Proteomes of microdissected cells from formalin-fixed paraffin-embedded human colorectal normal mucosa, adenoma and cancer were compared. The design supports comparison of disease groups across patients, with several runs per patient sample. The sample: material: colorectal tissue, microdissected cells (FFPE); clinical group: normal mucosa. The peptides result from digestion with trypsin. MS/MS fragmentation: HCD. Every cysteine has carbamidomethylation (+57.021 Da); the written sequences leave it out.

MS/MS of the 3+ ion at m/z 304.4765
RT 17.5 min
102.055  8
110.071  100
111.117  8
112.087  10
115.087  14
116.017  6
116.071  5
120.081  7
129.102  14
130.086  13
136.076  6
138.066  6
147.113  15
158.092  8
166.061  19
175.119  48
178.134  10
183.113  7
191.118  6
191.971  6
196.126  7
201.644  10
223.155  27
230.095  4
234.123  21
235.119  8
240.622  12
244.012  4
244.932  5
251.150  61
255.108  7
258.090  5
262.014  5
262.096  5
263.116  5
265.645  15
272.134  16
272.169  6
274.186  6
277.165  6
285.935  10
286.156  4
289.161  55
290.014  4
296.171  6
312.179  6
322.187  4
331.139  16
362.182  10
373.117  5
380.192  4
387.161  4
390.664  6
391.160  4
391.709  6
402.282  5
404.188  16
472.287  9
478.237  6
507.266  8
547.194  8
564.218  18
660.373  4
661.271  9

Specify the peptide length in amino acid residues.
It contains 7 residues.

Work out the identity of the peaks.
110.071 = Imm-H, 112.087 = Imm-R-NH3, 158.092 = y1-NH3, 175.119 = y1, 223.155 = a2, 230.095 = int. PC-CO, 235.119 = int. HP, 251.150 = b2, 258.090 = int. PC, 272.134 = y2-NH3, 289.161 = y2, 331.139 = y5++, 373.117 = int. PCD, 387.161 = y3-NH3, 390.664 = y6-H2O++, 391.160 = y6-NH3++, 404.188 = y3, 547.194 = y4-NH3, 564.218 = y4, 661.271 = y5

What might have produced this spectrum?
LHPCDNR
Estimated confidence: secure

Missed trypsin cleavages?
It has none.

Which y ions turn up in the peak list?
y1, y2, y3, y4 and y5.

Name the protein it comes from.
Polypeptide N-acetylgalactosaminyltransferase 5 (GALNT5, Q7Z7M9), residues 870 to 876.